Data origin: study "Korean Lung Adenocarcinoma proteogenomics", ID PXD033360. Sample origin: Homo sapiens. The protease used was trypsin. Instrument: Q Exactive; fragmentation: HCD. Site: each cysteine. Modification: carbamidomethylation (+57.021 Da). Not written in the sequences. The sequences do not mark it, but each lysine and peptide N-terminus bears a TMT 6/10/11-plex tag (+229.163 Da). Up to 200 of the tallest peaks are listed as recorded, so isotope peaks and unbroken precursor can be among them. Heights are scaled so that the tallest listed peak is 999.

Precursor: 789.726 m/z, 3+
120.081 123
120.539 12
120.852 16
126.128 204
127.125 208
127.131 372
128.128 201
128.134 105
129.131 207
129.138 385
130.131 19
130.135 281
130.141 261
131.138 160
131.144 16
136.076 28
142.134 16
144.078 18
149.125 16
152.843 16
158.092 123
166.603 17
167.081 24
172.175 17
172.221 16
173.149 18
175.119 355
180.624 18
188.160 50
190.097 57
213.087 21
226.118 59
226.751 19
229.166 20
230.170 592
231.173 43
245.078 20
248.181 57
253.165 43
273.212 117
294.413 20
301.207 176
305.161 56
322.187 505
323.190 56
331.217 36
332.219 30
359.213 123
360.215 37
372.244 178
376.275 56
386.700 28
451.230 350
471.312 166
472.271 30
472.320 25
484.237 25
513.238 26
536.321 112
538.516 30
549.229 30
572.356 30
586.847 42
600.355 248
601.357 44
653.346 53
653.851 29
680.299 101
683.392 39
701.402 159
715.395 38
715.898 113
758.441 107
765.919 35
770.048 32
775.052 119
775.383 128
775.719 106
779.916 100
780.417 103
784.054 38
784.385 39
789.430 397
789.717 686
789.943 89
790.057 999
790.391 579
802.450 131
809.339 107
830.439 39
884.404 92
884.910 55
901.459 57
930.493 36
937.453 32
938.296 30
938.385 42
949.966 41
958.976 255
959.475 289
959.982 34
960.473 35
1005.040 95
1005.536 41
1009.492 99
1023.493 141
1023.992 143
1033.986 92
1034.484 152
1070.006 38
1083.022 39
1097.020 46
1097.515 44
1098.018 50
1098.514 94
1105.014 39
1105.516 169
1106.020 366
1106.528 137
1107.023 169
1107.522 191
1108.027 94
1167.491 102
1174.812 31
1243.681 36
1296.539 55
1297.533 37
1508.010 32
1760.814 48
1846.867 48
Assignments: immonium F 120.081, reporter 126.128, reporter 127.125, reporter 127.131, reporter 128.128, reporter 128.134, reporter 129.131, reporter 129.138, reporter 130.131, reporter 130.135, reporter 130.141, reporter 131.138, reporter 131.144, y1-NH3 158.092, y1 175.119, y3(2+) 226.118, cleaved tag 230.170, cleaved tag M+1 231.173, int(DE) 245.078, a1 273.212, b1 301.207, y2-NH3 305.161, y2 322.187, y2 M+1 323.190, b2 372.244, y3 451.230, b3 471.312, b3 M+1 472.320, b8(2+) 536.321, y4-NH3 549.229, a4 572.356, b4 600.355, b4 M+1 601.357, y5 680.299, b5-H2O 683.392, b5 701.402, b11(2+) 715.395, b12(2+) 779.916, b12(2+) M+1 780.417, precursor-NH3(3+) 784.054, precursor-NH3(3+) M+1 784.385, b6 802.450, y6 809.339, y14(2+) 884.404, y14(2+) M+1 884.910, b14(2+) 901.459, y7 938.385, b15-H2O(2+) 949.966, b15(2+) 958.976, b15(2+) M+1 959.475, b15(2+) M+2 959.982, b16(2+) 1023.493, b16(2+) M+1 1023.992, y17(2+) 1033.986, y17(2+) M+1 1034.484, b17(2+) 1097.020, b17(2+) M+1 1097.515, b17(2+) M+2 1098.018, b17(2+) M+3 1098.514, y9 1167.491, y10 1296.539, y10 M+1 1297.533
Suggested sequence: AAVETTLRETQEENDEFR
Est. probability: 0.99
Modifications: only the fixed ones
Backbone bonds with an ion: 15 of 17
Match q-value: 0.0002
Protein: Cingulin (CGN, Q9P2M7)
Location: 719-736
Organism: Homo sapiens
Neutral mass: 2366.156 Da
Residues whose order the peaks leave open: L7-R8, T10-Q11